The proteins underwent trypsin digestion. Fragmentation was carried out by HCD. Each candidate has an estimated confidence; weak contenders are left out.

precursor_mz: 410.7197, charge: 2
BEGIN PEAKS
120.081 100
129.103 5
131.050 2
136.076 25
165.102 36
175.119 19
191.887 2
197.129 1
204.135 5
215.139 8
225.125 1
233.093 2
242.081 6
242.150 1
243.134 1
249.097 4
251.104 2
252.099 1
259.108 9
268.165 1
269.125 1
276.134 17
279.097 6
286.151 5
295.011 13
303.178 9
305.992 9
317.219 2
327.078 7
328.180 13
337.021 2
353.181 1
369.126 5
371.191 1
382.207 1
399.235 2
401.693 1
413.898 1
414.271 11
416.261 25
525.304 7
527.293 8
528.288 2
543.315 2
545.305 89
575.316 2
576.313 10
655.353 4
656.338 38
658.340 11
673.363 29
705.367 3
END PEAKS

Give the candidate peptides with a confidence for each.
FQELQR
Confidence in the match: 99%

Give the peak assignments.
imm F = 120.081, y1 = 175.119, EL-CO internal = 215.139, EL-H2O internal = 225.125, LQ internal = 242.150, EL internal = 243.134, b2-NH3 = 259.108, b2 = 276.134, y2-NH3 = 286.151, y2 = 303.178, y5-H2O 2+ = 328.180, QEL-H2O internal = 353.181, QEL internal = 371.191, y3-NH3 = 399.235, y3 = 416.261, y4-H2O = 527.293, y4 = 545.305, y5-H2O = 655.353, y5-NH3 = 656.338, y5 = 673.363

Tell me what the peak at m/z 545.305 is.
The signal at m/z 545.305 is annotated y4: the last 4 residues (ELQR), charge 1+.

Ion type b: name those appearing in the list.
b2.

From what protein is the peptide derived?
Phosphoribosylformylglycinamidine synthase (PFAS, O15067), residues 207 to 212; the same sequence is also encoded elsewhere (other genes: 2).

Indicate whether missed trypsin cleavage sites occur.
Missed cleavages: none.